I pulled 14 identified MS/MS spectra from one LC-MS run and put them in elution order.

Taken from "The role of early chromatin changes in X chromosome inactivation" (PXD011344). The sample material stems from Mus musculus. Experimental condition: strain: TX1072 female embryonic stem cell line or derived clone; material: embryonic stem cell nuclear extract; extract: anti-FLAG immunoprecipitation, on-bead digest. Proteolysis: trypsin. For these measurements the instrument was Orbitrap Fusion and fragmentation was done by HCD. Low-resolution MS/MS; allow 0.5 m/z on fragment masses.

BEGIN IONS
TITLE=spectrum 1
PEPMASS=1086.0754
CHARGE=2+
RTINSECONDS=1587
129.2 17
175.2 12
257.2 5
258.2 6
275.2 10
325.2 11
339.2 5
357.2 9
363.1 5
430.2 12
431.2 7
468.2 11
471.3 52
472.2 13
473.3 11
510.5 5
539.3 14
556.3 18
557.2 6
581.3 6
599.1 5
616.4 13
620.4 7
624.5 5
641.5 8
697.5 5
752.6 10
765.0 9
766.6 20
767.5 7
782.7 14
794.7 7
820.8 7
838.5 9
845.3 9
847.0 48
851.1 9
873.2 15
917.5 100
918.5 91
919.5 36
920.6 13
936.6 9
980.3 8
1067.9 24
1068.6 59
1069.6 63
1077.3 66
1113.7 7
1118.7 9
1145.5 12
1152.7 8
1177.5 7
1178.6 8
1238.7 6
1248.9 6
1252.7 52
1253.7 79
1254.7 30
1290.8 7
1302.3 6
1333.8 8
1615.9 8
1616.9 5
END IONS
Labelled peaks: y1-H2O = 129.2, y2-H2O = 257.2, y2-NH3 = 258.2, y2 = 275.2, b3-H2O = 339.2, b3 = 357.2, y4 = 471.3, y4 iso1 = 472.2, b5-NH3 = 539.3, b5 = 556.3, b5 iso1 = 557.2, b12^2 = 620.4, y6 = 641.5, b8 = 838.5, b16^2 = 851.1, precursor-H2O^2 = 1077.3, y10 = 1118.7, b11 = 1152.7, y12 = 1333.8, y15 = 1615.9, y15 iso1 = 1616.9
Interpretation: VKEAQPGQSQVSYQGLPVQK (0.99)
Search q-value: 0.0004

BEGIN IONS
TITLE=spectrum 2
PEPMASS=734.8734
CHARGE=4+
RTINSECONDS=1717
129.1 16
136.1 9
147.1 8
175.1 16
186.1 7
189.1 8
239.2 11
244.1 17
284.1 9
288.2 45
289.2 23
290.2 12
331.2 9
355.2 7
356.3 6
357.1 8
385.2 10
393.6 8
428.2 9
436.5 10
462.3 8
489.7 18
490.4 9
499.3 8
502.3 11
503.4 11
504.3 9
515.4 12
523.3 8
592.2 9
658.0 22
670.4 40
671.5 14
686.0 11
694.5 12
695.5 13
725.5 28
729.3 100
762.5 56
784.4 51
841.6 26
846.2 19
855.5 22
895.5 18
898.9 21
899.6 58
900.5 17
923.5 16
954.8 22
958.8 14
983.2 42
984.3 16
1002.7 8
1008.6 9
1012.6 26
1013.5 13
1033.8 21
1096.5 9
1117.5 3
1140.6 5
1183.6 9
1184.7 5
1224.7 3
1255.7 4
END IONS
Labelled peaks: y1-H2O = 129.1, y1 = 147.1, b2 = 189.1, y4 = 462.3, y14^3 = 489.7, y6-NH3 or b6-NH3 = 670.4, y15^2 = 762.5, y7 = 784.4, y17^2 = 841.6, y8 = 855.5, y18^2 = 898.9, b9 = 1012.6, b9 iso1 = 1013.5, y10 = 1096.5, b10 = 1140.6, y11 = 1183.6, y11 iso1 = 1184.7, b11 = 1255.7
Interpretation: STNNNRVILQDSAGPADSLQAPPKGEEK (0.99)
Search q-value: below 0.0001

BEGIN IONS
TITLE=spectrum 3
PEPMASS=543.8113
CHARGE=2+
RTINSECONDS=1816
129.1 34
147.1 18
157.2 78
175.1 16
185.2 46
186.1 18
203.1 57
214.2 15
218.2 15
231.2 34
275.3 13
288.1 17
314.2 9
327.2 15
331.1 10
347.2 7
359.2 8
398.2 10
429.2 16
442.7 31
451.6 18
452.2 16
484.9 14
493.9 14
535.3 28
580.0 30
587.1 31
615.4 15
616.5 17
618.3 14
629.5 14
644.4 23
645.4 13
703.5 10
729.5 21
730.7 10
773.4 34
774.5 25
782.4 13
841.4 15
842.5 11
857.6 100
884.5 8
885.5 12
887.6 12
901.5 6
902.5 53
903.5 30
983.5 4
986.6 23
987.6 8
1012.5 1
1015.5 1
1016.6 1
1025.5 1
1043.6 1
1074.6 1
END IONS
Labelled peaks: y1-H2O = 129.1, y1 = 147.1, a2 = 157.2, b2 = 185.2, y2 = 275.3, b3 = 314.2, y7^2 = 452.2, y5 = 645.4, y6 = 773.4, y7-H2O = 884.5, y7-NH3 = 885.5, y7 = 902.5, y7 iso1 = 903.5
Interpretation: ALEQKLEQK (0.98)
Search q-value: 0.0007

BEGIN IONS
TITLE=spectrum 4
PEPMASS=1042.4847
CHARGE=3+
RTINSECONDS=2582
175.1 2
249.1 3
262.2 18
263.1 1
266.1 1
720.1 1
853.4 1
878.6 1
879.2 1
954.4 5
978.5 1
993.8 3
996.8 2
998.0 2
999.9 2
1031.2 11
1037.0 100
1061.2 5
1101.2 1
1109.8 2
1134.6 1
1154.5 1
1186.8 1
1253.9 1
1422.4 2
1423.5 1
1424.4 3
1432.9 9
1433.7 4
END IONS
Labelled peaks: y1 = 175.1, b2-NH3 = 249.1, y2 = 262.2, b2 = 266.1, y24^3 = 954.4, b16^2 = 996.8, y17^2 = 1031.2, b17^2 = 1061.2, y10 = 1134.6, b24^2 = 1432.9
Interpretation: QHPEEASERGYFQRFEEPAPLSYDSR (0.90)
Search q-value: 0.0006

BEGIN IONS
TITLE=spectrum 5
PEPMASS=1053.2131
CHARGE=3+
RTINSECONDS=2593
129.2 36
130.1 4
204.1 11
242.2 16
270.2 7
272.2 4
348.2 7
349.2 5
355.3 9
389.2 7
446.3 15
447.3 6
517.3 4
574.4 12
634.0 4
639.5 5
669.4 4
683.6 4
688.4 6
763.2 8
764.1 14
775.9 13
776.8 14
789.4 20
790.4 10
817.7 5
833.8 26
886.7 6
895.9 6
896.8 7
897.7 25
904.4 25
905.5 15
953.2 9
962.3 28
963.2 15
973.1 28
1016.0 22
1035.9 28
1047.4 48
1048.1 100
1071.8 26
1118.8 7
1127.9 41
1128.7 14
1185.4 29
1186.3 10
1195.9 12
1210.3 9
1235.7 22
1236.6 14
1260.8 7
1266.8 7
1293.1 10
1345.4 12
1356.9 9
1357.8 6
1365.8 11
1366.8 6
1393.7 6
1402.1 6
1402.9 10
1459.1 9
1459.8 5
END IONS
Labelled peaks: y1-H2O = 129.2, y2 = 204.1, b2 = 242.2, b3 = 355.3, y4 = 389.2, y5 = 446.3, y6 = 517.3, y7 = 574.4, b11^2 = 634.0, b6 = 639.5, b12^2 = 683.6, y8 = 688.4, b14^2 = 775.9, y9 = 789.4, y9 iso1 = 790.4, b15^2 = 833.8, b16^2 = 897.7, y10 = 904.4, y10 iso1 = 905.5, b17-H2O^2 = 953.2, b17^2 = 962.3, y28^3 = 973.1, b18^2 = 1035.9, precursor-H2O^3 = 1047.4, b20-H2O^2 = 1118.8, b20^2 = 1127.9, b21^2 = 1185.4, y23^2 = 1195.9, y13 or b22^2 = 1235.7, b11 = 1266.8, b23^2 = 1293.1, y26^2 = 1345.4, b25^2 = 1356.9, b12 = 1365.8, b12 iso1 = 1366.8, y27^2 = 1402.1, y28^2 = 1459.1
Interpretation: IKINGLENRVEVGKDQEFAIDTNGAGGQGK (0.99)
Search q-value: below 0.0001

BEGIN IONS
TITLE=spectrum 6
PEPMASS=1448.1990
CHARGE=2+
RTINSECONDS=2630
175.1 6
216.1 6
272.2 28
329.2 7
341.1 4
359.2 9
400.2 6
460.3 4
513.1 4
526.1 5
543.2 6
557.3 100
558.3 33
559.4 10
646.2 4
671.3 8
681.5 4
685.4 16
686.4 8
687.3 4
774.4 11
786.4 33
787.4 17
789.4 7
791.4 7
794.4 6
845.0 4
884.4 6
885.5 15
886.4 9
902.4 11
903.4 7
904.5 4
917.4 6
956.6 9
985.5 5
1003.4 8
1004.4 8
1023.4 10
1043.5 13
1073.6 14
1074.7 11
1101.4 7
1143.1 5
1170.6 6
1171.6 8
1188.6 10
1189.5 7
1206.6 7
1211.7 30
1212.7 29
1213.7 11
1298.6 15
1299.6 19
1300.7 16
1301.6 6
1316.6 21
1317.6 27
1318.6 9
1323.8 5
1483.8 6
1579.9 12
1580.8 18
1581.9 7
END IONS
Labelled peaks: y1 = 175.1, b2 = 216.1, y2 = 272.2, b3 = 329.2, y3-H2O = 341.1, y3 = 359.2, b4 = 400.2, y4 = 460.3, y5 = 557.3, y5 iso1 = 558.3, b6 = 646.2, y6 = 685.4, y6 iso1 = 686.4, b7 = 774.4, y7 = 786.4, y7 iso1 = 787.4, b8-H2O = 884.4, y8 = 885.5, y8 iso1 = 886.4, b8 = 902.4, b8 iso1 = 903.4, y9 = 956.6, b9-H2O = 985.5, b9 = 1003.4, y10 = 1043.5, b11-H2O = 1170.6, b11-NH3 = 1171.6, b11 = 1188.6, b11 iso1 = 1189.5, y12 = 1211.7, y12 iso1 = 1212.7, b12-H2O = 1298.6, b12-NH3 = 1299.6, b12-NH3 iso1 = 1300.7, b12 = 1316.6, y16 = 1579.9
Interpretation: SQLAMDQQTGQQPPSSPASAVTQPTSPR (0.99)
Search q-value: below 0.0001

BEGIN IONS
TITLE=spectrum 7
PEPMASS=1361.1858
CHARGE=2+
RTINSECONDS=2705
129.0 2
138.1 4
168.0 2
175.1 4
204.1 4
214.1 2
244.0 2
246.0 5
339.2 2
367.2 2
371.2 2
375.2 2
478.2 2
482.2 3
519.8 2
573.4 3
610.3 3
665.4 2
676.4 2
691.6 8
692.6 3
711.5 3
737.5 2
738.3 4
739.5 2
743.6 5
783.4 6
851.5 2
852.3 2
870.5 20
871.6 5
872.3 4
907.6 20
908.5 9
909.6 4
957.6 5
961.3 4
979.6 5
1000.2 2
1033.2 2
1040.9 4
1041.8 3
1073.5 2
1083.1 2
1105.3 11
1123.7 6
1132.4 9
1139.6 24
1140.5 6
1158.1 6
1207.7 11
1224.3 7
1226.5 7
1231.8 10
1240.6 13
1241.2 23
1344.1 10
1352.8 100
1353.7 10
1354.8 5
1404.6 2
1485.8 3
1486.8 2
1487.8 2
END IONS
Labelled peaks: y1 = 175.1, a2 = 214.1, b3 = 339.2, y3 = 375.2, y5 = 573.4, b6 = 610.3, y7 = 783.4, b8 = 851.5, y8 = 870.5, y8 iso1 = 871.6, b9 = 979.6, y19^2 = 1000.2, y21^2 = 1105.3, y11 = 1139.6, y11 iso1 = 1140.5, y24-H2O^2 = 1231.8, y24^2 = 1240.6, y14 = 1487.8
Interpretation: QIPSSPLQQPASPNHPGDSPLPTEAR (0.99)
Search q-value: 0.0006

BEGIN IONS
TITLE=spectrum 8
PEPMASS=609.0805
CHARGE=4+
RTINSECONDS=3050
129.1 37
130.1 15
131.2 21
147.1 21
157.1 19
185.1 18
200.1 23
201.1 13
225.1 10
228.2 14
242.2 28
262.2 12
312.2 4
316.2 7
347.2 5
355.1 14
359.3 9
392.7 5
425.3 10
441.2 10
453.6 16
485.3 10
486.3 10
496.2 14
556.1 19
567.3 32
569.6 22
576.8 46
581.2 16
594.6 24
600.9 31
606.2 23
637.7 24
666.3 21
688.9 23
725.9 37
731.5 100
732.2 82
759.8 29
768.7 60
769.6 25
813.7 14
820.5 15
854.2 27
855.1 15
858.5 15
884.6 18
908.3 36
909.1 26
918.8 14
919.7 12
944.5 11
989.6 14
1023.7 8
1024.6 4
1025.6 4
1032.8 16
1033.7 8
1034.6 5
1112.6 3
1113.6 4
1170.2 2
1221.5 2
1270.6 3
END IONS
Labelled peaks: y1-H2O = 129.1, y1 = 147.1, b2-NH3 = 225.1, b2 = 242.2, y2 = 262.2, b7^2 = 392.7, y3 = 425.3, b4 = 485.3, y4 = 496.2, y5 = 567.3, y6 = 666.3, y18^3 = 688.9, y19^3 = 731.5, y13^2 = 768.7, b14^2 = 820.5, y15^2 = 854.2, b15^2 = 884.6, y16^2 = 918.8, y18-H2O^2 = 1023.7, y18^2 = 1032.8, b10 = 1112.6
Interpretation: LQKDLEGLSQRLEEKVAAYDK (0.99)
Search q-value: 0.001

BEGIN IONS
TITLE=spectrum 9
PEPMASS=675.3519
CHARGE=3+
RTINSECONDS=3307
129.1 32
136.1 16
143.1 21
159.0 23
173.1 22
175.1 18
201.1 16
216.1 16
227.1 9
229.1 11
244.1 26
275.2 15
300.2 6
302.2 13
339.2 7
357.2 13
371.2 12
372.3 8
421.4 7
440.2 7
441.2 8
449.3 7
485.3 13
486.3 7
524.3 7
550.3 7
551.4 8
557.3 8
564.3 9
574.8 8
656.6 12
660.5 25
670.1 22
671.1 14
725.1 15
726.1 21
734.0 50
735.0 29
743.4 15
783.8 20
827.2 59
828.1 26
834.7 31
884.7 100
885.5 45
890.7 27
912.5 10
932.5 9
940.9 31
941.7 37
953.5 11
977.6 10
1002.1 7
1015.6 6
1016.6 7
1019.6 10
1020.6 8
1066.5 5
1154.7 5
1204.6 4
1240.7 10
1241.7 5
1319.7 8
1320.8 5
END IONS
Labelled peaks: y1 = 175.1, a2 = 216.1, b2-NH3 = 227.1, b2 = 244.1, b3-H2O = 339.2, b3 = 357.2, b4-H2O = 440.2, b4-NH3 = 441.2, b5 = 557.3, y13^2 = 734.0, y14^2 = 783.8, y15^2 = 834.7, y8 = 953.5, y9 = 1066.5, y11 = 1240.7, y11 iso1 = 1241.7
Interpretation: NELTVQVSSLHAALEQER (0.99)
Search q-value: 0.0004

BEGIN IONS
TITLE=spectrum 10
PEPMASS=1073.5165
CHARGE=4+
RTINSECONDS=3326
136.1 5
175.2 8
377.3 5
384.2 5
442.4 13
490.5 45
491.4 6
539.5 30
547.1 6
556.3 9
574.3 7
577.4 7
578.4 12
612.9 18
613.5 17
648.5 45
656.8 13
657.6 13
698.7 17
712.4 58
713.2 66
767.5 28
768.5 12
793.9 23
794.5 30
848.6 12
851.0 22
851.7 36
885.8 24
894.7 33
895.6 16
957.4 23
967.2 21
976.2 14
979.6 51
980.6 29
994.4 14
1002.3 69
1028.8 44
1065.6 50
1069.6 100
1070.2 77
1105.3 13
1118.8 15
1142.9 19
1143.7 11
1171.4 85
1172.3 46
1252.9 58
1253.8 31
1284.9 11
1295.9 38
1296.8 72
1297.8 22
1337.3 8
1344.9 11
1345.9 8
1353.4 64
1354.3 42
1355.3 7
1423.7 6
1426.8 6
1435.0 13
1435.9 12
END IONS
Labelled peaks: immonium Y = 136.1, y1 = 175.2, y7^2 = 384.2, y4 = 442.4, y9^2 = 490.5, b10^2 = 539.5, y10^2 = 547.1, y5-NH3 = 556.3, b5 = 578.4, b11^2 = 612.9, b12^2 = 648.5, b13^2 = 712.4, y7 = 767.5, y7 iso1 = 768.5, b14^2 = 793.9, b15^2 = 851.0, b16^2 = 894.7, b17^2 = 976.2, y9 = 979.6, y9 iso1 = 980.6, y19^2 = 1028.8, b20^2 = 1118.8, y21^2 = 1142.9, y22^2 = 1171.4, y23^2 = 1252.9, b12 or y24^2 = 1295.9, y25^2 = 1353.4, b13 = 1423.7, y26^2 = 1435.0
Interpretation: NGLHRPVSTDFAQYNSYGDISGGVRDYQTLPDGHMPAVR (0.90)
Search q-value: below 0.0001

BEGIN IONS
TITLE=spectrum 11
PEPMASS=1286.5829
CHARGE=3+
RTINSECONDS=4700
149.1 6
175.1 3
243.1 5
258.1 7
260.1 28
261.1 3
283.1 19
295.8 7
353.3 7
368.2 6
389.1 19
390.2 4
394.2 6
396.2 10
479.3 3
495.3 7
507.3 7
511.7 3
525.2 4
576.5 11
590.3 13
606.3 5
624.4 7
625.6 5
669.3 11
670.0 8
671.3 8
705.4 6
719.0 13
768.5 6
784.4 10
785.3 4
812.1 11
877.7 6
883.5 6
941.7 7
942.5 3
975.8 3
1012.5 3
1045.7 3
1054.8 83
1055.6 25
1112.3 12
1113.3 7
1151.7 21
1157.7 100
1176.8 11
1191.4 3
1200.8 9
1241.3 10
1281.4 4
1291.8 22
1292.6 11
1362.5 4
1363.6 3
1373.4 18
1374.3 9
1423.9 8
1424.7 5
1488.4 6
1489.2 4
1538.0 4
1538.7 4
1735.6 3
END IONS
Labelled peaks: y1 = 175.1, b2-NH3 = 243.1, b2 = 260.1, y5^2 = 295.8, y6^2 = 353.3, b3 = 389.1, b3 iso1 = 390.2, y9^2 = 511.7, b5-H2O = 525.2, y10^2 = 576.5, y5 = 590.3, y12^2 = 669.3, b6 = 671.3, y6 = 705.4, y13^2 = 719.0, y14^2 = 768.5, b7 = 784.4, b7 iso1 = 785.3, y15^2 = 812.1, y16^2 = 877.7, b8 = 883.5, y18^2 = 941.7, b9 = 1012.5, y20-H2O^2 = 1045.7, y20^2 = 1054.8, y21^2 = 1112.3, y10 = 1151.7, y32^3 = 1157.7, y22^2 = 1176.8, y23^2 = 1241.3, y24^2 = 1291.8, y25^2 = 1373.4, y26^2 = 1423.9, y27^2 = 1488.4, y28^2 = 1538.0, y32^2 = 1735.6
Interpretation: MQEPGQIVETYTEEDPEGAMSVVSVETTDDGTTRR (0.99)
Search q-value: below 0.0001

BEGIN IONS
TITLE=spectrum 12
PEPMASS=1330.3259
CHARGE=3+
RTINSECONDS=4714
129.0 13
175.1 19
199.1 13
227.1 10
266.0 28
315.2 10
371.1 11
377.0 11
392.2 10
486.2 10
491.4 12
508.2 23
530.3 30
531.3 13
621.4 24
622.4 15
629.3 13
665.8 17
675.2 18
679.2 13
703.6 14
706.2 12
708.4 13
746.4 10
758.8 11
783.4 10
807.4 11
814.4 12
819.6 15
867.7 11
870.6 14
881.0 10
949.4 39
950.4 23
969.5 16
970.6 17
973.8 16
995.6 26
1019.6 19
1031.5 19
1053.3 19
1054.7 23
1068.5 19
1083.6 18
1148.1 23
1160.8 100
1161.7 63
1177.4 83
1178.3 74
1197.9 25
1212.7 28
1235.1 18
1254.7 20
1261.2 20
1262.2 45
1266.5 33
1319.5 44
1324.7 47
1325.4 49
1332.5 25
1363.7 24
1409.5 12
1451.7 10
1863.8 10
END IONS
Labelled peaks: y1 = 175.1, b2 = 266.0, b3-H2O = 377.0, b4 = 508.2, y4 = 530.3, y4 iso1 = 531.3, b5 = 621.4, b6 = 708.4, b13^2 = 783.4, y16^2 = 969.5, y8 = 995.6, y20^2 = 1177.4, y21^2 = 1212.7, y22^2 = 1262.2, precursor-H2O^3 = 1324.7
Interpretation: HQELLSQQQNFIVATQSVQSFLDQHSHNLTPEER (0.90)
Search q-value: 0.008

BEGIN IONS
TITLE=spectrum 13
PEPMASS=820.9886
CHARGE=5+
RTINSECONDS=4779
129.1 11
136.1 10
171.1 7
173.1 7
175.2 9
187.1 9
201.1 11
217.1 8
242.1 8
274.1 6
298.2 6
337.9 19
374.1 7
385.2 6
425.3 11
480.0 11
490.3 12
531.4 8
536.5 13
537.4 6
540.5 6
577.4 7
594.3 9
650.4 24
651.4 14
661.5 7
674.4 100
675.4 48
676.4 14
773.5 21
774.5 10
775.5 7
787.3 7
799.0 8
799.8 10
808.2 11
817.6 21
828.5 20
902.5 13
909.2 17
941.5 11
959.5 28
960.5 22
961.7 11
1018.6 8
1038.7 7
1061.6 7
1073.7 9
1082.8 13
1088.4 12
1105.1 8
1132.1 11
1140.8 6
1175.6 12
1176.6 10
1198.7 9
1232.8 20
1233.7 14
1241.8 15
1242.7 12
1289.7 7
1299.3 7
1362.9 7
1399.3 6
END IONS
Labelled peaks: a2 = 173.1, y1 = 175.2, b2 = 201.1, y6^2 = 337.9, b7^2 = 374.1, b4 = 425.3, b9^2 = 480.0, y4 = 490.3, b10^2 = 536.5, y5 = 577.4, b6 = 650.4, y6 = 674.4, y6 iso1 = 675.4, y7 = 773.5, y7 iso1 = 774.5, precursor-H2O^5 = 817.6, b24^3 = 828.5, y8 = 902.5, b26^3 = 909.2, b9-NH3 or y9-H2O = 941.5, y9 = 959.5, b22^2 = 1140.8, y11 = 1175.6, y11 iso1 = 1176.6, b24-H2O^2 = 1232.8, b24^2 = 1241.8, b26^2 = 1362.9
Interpretation: LSHSPQPPNLGDPVEHLSETSGDSLEAMSEGEVPSPFAR (0.99)
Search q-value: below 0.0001

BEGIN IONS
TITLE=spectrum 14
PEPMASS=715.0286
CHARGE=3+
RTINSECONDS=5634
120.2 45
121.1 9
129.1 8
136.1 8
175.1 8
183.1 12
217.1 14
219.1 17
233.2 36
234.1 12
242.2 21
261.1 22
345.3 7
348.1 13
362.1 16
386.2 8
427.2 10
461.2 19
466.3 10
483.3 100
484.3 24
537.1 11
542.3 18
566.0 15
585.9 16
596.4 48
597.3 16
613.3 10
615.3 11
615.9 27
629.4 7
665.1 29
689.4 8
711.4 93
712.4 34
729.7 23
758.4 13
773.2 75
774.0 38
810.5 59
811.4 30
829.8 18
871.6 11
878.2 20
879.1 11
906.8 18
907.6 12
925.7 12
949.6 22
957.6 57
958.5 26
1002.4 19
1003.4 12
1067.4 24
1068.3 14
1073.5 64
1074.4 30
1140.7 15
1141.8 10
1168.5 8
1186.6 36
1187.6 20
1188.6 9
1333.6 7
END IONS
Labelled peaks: immonium F = 120.2, immonium Y = 136.1, y1 = 175.1, y5^2 = 242.2, b3 = 348.1, y4 = 386.2, b4 = 461.2, y5-NH3 = 466.3, y5 = 483.3, y5 iso1 = 484.3, b10^2 = 537.1, y6 = 596.4, y6 iso1 = 597.3, b6 = 629.4, y7 = 711.4, y7 iso1 = 712.4, b7 = 758.4, y8 = 810.5, y8 iso1 = 811.4, y9 = 957.6, y9 iso1 = 958.5, b9 = 1002.4, b9 iso1 = 1003.4, b10 = 1073.5, b10 iso1 = 1074.4, b11-H2O = 1168.5, b11 = 1186.6, b11 iso1 = 1187.6, b12 = 1333.6
Interpretation: SPYLPAEEDALFVDLPGGPR (0.99)
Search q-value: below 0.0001